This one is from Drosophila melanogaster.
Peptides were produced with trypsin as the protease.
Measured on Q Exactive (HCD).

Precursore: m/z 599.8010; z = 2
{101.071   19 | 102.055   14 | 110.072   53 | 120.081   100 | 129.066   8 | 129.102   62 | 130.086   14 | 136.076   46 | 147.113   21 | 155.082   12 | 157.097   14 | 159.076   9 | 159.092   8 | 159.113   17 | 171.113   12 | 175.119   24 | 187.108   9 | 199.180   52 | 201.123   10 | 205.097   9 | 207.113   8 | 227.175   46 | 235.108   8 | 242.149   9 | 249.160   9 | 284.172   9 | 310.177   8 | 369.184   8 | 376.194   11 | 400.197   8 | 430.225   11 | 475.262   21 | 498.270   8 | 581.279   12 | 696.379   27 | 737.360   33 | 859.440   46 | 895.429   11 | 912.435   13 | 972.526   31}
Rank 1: GVFGTPSGWYK (99%)
Mods: none; Elemental formula: C58H79N13O15; Monoisotopic mass: 1197.5819 Da; Error: +4.7 ppm; Matched intensity: 38%; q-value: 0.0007; Taxon: Drosophila melanogaster; Observed mass: 1197.587 Da; Order taken from the database: G1-V2, G4-T5, P6-W9
Labelled peaks:
  120.081 imm F
  129.102 a2
  130.086 y1-NH3
  136.076 imm Y
  147.113 y1
  157.097 b2
  159.092 imm W
  310.177 y2
  369.184 y6^2+
  737.360 y6
  895.429 y8